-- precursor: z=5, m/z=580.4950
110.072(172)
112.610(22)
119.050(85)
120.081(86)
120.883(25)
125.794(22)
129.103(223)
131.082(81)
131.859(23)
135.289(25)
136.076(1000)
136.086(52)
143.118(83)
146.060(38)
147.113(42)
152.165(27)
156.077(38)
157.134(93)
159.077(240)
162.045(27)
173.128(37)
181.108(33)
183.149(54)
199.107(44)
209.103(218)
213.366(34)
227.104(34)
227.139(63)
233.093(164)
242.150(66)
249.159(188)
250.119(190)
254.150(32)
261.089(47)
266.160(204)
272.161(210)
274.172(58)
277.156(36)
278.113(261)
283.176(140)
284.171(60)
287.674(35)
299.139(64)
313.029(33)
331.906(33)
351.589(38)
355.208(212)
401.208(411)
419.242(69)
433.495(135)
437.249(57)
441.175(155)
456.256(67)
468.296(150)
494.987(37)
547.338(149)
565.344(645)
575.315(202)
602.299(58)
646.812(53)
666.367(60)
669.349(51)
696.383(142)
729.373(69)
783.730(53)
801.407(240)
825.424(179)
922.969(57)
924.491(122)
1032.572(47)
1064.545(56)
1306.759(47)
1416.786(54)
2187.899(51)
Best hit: TGLYNYYDDEKEKLQIVEMPLAHK isolated at M+1, 90%
Molecular formula: C131H201N31O41S
Calculated mass: 2896.4317 Da
Intensity explained: 64%
Cleavages seen: 12 of 23
Organism: Homo sapiens
Order taken from the database: T1-G2, Y4-N5, Y7-I16
Peak labels: 136.076 -> Imm-Y | 565.344 -> y5 | 278.113 -> int. YN | 159.077 -> b2 | 129.103 -> y1-H2O | 209.103 -> int. AH | 355.208 -> y3 | 272.161 -> b3 | 266.160 -> y2-H2O | 250.119 -> int. YN-CO | 249.159 -> int. LY-CO | 825.424 -> y7 | 110.072 -> Imm-H | 233.093 -> int. EM-CO | 441.175 -> int. YNY | 468.296 -> y4 | 696.383 -> y6 | 283.176 -> y5^2 | 924.491 -> y8 | 131.082 -> a2 | 419.242 -> int. PLAH | 729.373 -> y18^3 | 242.150 -> int. LQ | 284.171 -> y2 | 783.730 -> y19^3 | 261.089 -> int. EM | 147.113 -> y1 | 277.156 -> int. LY | 181.108 -> int. AH-CO | 254.150 -> b3-H2O

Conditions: Taxon: Homo sapiens. Cleavage enzyme: trypsin. Dissociation method: HCD.